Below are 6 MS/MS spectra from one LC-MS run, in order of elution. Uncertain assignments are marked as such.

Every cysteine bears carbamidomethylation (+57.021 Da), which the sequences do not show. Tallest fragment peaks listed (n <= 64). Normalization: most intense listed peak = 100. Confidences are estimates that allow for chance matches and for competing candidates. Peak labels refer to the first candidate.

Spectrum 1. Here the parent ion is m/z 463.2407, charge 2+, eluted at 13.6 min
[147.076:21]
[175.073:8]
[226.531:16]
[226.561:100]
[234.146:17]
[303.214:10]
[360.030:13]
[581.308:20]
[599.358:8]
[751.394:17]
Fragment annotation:
m/z 303.214: y2
m/z 581.308: y4
m/z 175.073: b2
m/z 147.076: a2
Likeliest peptide: SSGLYDRK [0.75]

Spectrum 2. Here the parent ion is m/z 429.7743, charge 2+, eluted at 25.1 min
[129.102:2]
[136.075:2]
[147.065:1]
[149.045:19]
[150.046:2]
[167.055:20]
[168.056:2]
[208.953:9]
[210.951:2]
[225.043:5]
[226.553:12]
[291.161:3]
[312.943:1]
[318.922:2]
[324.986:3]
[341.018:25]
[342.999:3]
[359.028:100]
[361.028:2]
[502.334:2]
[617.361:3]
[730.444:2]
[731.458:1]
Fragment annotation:
m/z 502.334: y4
m/z 617.361: y5
m/z 730.444: y6
Likeliest peptide: KIDIITR [0.80]

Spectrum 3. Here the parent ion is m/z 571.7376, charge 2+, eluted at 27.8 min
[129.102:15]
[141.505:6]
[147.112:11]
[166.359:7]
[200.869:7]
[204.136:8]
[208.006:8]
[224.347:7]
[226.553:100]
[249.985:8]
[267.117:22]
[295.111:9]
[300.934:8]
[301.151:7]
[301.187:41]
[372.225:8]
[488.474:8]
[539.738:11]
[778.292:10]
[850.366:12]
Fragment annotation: nothing assigned
Likeliest peptide: unknown

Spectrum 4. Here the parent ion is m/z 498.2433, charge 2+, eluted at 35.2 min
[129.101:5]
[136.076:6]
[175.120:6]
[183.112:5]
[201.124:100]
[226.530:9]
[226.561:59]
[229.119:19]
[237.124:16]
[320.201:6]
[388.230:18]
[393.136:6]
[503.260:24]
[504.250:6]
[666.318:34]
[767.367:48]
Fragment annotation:
m/z 175.120: y1
m/z 388.230: y3
m/z 503.260: y4
m/z 666.318: y5
m/z 767.367: y6
m/z 229.119: b2
m/z 201.124: a2
m/z 136.076: immonium Y
Likeliest peptide: DLTYDNVR [0.95]
Mods: none; Matched intensity: 70%

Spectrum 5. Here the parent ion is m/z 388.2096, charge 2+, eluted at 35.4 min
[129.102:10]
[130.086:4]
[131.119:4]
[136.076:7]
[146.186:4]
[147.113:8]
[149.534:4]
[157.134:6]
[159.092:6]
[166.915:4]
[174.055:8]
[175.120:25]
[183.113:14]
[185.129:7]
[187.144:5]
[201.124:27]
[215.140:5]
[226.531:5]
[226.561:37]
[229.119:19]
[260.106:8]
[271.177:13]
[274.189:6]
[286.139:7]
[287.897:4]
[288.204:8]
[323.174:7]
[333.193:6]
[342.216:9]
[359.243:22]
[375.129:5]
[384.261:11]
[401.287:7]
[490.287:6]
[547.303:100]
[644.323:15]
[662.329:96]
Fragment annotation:
m/z 175.120: y1
m/z 288.204: y2
m/z 359.243: y3
m/z 490.287: y4
m/z 547.303: y5
m/z 662.329: y6
m/z 229.119: b2
m/z 286.139: b3
m/z 271.177: y2-17
m/z 342.216: y3-17
m/z 644.323: y6-18
m/z 201.124: a2
m/z 157.134: internal-AL-28
m/z 185.129: internal-AL
m/z 260.106: internal-GMA
Likeliest peptide: LDGMALR [0.95]
Mods: none; Matched intensity: 68%

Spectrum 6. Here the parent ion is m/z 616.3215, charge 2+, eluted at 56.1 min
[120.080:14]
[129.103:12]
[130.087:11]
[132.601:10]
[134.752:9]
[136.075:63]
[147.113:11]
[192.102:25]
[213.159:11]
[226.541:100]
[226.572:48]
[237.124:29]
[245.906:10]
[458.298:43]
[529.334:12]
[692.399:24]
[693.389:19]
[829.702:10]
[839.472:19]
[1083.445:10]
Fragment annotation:
m/z 147.113: y1
m/z 458.298: y4
m/z 529.334: y5
m/z 692.399: y6
m/z 839.472: y7
m/z 129.103: y1-18
m/z 130.087: y1-17
m/z 237.124: a2
m/z 120.080: immonium F
m/z 136.075: immonium Y
Likeliest peptide: YTQFYAPTLK [0.98]
Mods: none; Matched intensity: 49%

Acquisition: The sample derives from Fervidobacterium gondwanense DSM 13020. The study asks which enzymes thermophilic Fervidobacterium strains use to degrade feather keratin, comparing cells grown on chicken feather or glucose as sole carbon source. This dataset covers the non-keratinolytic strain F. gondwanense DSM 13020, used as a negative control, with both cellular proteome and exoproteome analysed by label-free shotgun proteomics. Digest: trypsin. Mass spectrometer: Orbitrap Exploris 480.